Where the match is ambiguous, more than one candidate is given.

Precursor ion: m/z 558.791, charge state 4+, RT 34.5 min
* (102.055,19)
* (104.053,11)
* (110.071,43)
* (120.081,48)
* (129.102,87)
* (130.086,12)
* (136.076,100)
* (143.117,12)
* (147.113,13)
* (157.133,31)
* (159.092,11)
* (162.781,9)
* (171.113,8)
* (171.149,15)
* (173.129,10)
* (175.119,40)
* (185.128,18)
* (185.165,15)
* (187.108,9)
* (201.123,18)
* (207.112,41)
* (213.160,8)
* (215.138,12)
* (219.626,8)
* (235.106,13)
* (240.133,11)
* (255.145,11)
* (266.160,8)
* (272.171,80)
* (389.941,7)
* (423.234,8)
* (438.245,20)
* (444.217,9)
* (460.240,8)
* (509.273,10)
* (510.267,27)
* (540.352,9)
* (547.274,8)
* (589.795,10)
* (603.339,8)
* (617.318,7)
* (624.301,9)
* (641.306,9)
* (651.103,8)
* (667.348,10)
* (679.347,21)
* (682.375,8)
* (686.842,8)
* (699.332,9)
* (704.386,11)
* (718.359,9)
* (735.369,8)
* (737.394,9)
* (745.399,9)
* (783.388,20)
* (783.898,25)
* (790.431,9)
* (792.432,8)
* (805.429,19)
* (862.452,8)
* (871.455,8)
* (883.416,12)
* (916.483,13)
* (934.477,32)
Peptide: AYFETEKKHFTILDAPGHK - strong
Modified residues: none
Chemical formula: C104H154N26O29
Monoisotopic mass: 2231.1375 Da
Source protein: Eukaryotic peptide chain release factor GTP-binding subunit ERF3A (GSPT1, P15170)
Position in protein: 145-163
Species: Homo sapiens
Residues the ladder does not order: A1-Y2, F3-K7, K8-F10, T11-I12, P16-H18
Fragment matches:
147.11: y1
438.25: y4
219.63: y4²⁺
509.27: y5
255.15: y5²⁺
624.30: y6
737.39: y7
682.38: y12²⁺
235.11: b2
641.31: b10²⁺
862.45: b14²⁺
129.10: y1-H2O
130.09: y1-NH3
266.16: y2-H2O
207.11: a2
102.06: Imm-E
110.07: Imm-H
120.08: Imm-F
136.08: Imm-Y

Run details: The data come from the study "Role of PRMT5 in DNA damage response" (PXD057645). The analysed material came from Homo sapiens. The study examines PRMT5, a symmetric arginine dimethyltransferase, and its interacting nuclear and mitochondrial proteins in human cells, and evaluates arginine methylation of these partners. Sample details: treatment: untreated. Proteins were proteolysed with trypsin. Instrument and fragmentation method: Orbitrap Exploris 240, HCD.